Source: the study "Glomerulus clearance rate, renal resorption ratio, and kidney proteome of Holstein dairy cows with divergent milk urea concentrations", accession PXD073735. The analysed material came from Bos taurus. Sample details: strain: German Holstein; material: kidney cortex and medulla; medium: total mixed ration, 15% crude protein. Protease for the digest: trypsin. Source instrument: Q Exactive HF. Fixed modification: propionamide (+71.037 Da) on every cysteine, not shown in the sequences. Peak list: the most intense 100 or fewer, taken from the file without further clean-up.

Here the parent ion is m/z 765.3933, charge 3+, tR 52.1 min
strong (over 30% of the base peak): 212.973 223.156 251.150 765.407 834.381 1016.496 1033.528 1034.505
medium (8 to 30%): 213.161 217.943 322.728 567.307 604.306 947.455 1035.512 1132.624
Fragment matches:
a_2: 223.16
b_2: 251.15
y_6: 604.31
y_8: 834.38
y_9: 947.46
b_10-NH3: 1016.50
b_10: 1033.53
y_10: 1034.51
y_10 isotope: 1035.51
b_11: 1132.62
ID: HIPVVTQGSNVQSLTQ[Deamidated]DDGVAK, probability 80%